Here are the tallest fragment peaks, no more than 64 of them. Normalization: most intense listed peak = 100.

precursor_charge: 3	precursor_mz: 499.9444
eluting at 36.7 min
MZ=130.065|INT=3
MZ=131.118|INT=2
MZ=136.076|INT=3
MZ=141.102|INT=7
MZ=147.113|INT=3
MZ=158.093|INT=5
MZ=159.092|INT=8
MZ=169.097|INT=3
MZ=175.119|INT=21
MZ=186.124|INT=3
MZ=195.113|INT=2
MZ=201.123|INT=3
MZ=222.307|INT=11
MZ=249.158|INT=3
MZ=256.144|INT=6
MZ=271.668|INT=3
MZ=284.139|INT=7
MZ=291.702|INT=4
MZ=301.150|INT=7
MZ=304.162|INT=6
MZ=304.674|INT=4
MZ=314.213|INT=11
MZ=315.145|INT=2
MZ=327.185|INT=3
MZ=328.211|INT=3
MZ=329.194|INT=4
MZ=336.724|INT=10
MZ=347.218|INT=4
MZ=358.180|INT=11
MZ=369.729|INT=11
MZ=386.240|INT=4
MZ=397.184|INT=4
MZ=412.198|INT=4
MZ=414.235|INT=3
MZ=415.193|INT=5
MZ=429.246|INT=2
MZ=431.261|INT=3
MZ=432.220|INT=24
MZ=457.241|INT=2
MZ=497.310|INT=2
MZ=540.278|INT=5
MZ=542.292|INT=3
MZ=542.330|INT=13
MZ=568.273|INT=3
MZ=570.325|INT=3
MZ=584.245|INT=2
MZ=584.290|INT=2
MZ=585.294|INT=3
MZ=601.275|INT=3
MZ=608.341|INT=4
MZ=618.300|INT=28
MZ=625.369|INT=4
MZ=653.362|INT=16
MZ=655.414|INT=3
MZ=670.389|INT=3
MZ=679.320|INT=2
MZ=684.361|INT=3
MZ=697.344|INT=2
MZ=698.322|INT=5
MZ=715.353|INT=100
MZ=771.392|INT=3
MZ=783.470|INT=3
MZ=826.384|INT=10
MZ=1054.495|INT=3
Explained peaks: {"y1 +R": 175.119, "y2 +E": 304.162, "y3 +Q": 432.220, "y4 +W": 618.300, "y5 +P": 715.353, "y5^2": 358.180, "b4": 542.330, "b4^2": 271.668, "b5 +I": 655.414, "b5^2": 328.211, "b6 +Q": 783.470, "y1-NH3": 158.093, "y3-NH3": 415.193, "y4-NH3": 601.275, "y5-H2O": 697.344, "y5-NH3": 698.322, "y6-NH3": 826.384, "y8-NH3": 1054.495, "y10-NH3^2": 684.361, "internal PW-CO": 256.144, "internal PW": 284.139, "internal K[+57.0215]D": 301.150, "internal WQ": 315.145, "internal QPW": 412.198, "internal K[+57.0215]DI": 414.235, "internal KK[+57.0215]D": 429.246, "internal K[+57.0215]DIQ": 542.292, "immonium W": 159.092}
Interpretation: LKK[+57.0215]DIQPWQER
Confidence: less likely
Could also be: LK[+57.0215]KDIQPWQER - less likely
Too few site-determining ions to place the modification firmly.
Precursor neutral mass: 1496.811 Da

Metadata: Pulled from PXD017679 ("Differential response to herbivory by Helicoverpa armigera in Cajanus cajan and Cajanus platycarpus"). Taxonomy: Cajanus cajan. Conditions of this sample: material: leaf. The protease here was trypsin. Data acquired on Q Exactive HF.